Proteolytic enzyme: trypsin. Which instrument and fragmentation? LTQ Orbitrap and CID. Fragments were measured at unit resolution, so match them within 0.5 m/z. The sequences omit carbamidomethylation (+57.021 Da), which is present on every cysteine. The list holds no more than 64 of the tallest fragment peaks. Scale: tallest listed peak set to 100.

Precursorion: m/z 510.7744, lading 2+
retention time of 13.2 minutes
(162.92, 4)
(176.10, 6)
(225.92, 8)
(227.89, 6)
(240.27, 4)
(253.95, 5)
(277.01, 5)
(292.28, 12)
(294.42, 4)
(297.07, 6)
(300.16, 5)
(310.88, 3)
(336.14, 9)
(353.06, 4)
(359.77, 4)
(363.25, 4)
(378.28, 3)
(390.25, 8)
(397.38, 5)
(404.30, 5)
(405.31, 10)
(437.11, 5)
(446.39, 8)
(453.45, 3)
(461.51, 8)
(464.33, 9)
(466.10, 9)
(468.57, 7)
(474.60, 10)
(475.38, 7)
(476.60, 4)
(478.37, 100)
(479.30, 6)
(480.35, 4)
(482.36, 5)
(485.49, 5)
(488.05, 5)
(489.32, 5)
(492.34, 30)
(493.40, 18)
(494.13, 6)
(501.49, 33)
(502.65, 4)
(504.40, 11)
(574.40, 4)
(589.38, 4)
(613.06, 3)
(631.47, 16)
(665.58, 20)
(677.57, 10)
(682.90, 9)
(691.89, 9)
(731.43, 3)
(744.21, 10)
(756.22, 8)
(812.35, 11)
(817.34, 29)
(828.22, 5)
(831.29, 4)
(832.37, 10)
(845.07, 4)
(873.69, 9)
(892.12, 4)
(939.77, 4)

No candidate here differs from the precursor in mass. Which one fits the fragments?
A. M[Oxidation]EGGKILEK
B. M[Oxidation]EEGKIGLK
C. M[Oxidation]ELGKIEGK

C fits best. Series b and y, matched ions: 5 for A, 5 for B and 9 for C.

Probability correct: 0.99
Fragment annotation:
b(3) 390.25
y(4) 446.39
precursor-H2O++ 501.49
y(5) 574.40
y(6) 631.47
b(7) 817.34
y(8) 873.69